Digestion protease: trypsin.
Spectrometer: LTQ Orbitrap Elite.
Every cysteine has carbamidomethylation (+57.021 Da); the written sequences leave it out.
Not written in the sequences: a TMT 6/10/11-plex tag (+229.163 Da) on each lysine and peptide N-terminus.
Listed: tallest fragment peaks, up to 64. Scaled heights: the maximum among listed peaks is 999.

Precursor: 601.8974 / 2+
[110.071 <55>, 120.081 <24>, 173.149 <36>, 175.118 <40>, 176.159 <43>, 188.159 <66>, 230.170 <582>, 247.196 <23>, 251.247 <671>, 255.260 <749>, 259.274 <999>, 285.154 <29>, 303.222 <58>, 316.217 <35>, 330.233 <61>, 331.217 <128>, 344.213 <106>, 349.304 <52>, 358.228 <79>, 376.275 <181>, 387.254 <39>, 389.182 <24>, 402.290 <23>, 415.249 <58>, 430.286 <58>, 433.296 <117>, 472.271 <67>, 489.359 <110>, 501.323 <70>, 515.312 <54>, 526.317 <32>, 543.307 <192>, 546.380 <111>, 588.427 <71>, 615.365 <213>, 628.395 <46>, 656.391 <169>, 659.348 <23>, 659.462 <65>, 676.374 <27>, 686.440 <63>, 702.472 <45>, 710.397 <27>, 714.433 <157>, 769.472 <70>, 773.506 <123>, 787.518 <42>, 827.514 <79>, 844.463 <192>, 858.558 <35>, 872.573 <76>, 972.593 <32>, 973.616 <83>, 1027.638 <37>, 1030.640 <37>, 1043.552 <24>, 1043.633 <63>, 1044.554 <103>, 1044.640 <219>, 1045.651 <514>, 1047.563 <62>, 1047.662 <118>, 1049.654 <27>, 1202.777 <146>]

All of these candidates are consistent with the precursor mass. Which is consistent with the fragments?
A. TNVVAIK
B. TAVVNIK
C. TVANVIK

Option C. b and y ions with a match: 8 for A, 8 for B and 13 for C.

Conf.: confident
Ion assignments:
cleaved tag	230.170
a1	303.222
b1	331.217
y1	376.275
y5^2	387.254
a2	402.290
b2	430.286
y2	489.359
b3	501.323
y3	588.427
b4	615.365
a5	686.440
y4	702.472
b5	714.433
y5	773.506
b6	827.514
y6	872.573
precursor	1202.777
Likely interfering peptide: QPAPSFGIR (2+), giving y1 175.118, b3 526.317, y6 676.374, b5 710.397, y8 844.463